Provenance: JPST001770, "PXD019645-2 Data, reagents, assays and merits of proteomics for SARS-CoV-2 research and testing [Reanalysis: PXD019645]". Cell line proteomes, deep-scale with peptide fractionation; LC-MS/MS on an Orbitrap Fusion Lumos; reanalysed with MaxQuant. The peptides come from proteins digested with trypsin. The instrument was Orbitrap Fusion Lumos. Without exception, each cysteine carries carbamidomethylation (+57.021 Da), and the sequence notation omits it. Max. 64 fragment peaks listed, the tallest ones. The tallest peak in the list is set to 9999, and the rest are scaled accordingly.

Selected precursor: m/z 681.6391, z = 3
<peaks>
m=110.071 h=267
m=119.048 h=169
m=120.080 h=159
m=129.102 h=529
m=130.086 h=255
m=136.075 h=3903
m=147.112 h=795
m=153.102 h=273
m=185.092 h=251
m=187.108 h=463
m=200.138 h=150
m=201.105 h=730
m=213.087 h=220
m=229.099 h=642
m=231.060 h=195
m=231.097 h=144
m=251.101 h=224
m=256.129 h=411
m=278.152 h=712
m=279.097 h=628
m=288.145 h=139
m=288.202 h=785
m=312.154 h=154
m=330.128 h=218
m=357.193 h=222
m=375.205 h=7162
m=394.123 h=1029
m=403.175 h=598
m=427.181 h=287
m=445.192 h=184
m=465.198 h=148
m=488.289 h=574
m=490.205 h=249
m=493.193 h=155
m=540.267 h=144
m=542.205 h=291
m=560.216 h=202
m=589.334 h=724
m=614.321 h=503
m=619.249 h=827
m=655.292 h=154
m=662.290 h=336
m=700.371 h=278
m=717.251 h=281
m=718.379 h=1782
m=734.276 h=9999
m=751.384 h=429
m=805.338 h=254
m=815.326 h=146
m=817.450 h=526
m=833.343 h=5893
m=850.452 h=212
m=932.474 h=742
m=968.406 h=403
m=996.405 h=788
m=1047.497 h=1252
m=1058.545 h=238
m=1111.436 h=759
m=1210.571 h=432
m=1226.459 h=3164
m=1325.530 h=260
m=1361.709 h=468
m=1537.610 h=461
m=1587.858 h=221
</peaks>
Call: RMDSEDVYDDVETIPMK, 99%
Theoretical neutral mass: 2041.8973 Da
Precursor mass error: -0.9 ppm
Cleavages seen: 15 of 16
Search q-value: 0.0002
Observed mass: 2041.895 Da
Peak labels: 147.112 [y1], 278.152 [y2], 375.205 [y3], 488.289 [y4], 589.334 [y5], 718.379 [y6], 817.450 [y7], 932.474 [y8], 1047.497 [y9], 1210.571 [y10], 288.145 [b2], 403.175 [b3], 490.205 [b4], 619.249 [b5], 734.276 [b6], 833.343 [b7], 996.405 [b8], 1111.436 [b9], 1226.459 [b10], 1325.530 [b11], 129.102 [y1-H2O], 130.086 [y1-NH3], 357.193 [y3-H2O], 700.371 [y6-H2O], 717.251 [b6-NH3], 815.326 [b7-H2O], 1537.610 [b13-H2O], 968.406 [a8], 201.105 [PM-CO internal], 213.087 [ET-H2O internal], 229.099 [PM internal], 231.060 [DD internal], 231.097 [ET internal], 251.101 [YD-CO internal], 279.097 [YD internal], 330.128 [DDV internal], 394.123 [YDD internal], 445.192 [DVET internal], 493.193 [DVYD internal], 136.075 [Imm-Y]